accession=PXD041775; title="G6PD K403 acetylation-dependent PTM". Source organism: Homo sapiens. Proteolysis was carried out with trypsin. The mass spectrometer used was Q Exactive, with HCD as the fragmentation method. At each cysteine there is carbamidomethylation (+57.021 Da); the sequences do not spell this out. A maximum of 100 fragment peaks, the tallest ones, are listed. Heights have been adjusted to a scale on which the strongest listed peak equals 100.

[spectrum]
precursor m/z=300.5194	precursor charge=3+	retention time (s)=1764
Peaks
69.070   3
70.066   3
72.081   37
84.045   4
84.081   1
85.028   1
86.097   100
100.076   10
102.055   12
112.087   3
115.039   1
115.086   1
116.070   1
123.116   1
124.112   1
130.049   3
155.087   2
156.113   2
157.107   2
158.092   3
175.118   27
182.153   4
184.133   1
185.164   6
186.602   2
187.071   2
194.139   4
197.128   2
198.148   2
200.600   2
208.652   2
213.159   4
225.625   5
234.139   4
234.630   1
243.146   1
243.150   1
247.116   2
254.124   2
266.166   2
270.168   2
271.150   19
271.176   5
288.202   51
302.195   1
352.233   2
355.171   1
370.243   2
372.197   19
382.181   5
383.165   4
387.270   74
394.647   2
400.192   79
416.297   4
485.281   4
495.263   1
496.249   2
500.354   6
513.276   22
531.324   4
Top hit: RNELVIR (confidence 98%)
Molecular formula: C38H70N14O11
Mass error: +1.7 ppm
Share of listed intensity explained: 86%
Cleavages seen: 5 of 6
Protein's organism: Homo sapiens
Precursor neutral mass: 898.536 Da
Fragment annotation: [(175.118, "y1"), (288.202, "y2"), (387.270, "y3"), (194.139, "y3^2"), (500.354, "y4"), (271.150, "b2"), (400.192, "b3"), (200.600, "b3^2"), (513.276, "b4"), (157.107, "y1-18"), (158.092, "y1-17"), (271.176, "y2-17"), (370.243, "y3-17"), (254.124, "b2-17"), (382.181, "b3-18"), (383.165, "b3-17"), (495.263, "b4-18"), (496.249, "b4-17"), (372.197, "a3"), (485.281, "a4"), (185.164, "internal LV-28"), (213.159, "internal LV"), (72.081, "imm. V"), (84.045, "imm. E-18"), (86.097, "imm. L/I"), (102.055, "imm. E"), (112.087, "imm. R-17")]